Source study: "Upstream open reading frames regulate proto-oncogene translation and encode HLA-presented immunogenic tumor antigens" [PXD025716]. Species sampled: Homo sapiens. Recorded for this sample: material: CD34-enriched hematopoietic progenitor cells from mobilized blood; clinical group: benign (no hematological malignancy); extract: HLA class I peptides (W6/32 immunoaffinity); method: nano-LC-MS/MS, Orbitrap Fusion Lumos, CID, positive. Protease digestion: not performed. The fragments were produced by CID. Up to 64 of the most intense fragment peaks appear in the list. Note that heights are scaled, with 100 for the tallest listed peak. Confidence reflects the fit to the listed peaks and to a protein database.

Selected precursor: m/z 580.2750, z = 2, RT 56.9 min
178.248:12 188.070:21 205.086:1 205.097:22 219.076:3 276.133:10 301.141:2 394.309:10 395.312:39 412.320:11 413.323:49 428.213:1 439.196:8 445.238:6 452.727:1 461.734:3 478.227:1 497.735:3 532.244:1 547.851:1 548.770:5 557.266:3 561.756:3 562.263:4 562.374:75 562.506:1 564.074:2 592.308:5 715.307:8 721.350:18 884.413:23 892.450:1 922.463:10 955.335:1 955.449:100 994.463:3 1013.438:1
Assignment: KSTQFEYAW
Match confidence: 99%
Mods: none; Formula: C55H74N12O16; Mass error: +0.8 ppm; Share of listed intensity explained: 43%; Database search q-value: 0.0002; From protein: Mitochondrial fission 1 protein (FIS1, Q9Y3D6); Protein positions: 32-40; Protein's organism: Homo sapiens
Ions assigned: {"y1": 205.10, "y2": 276.13, "b4-NH3": 428.21, "y3": 439.20, "b4": 445.24, "b8²⁺": 478.23, "b5": 592.31, "y5": 715.31, "b6": 721.35, "b7": 884.41, "b8": 955.45, "y8-H2O": 1013.44}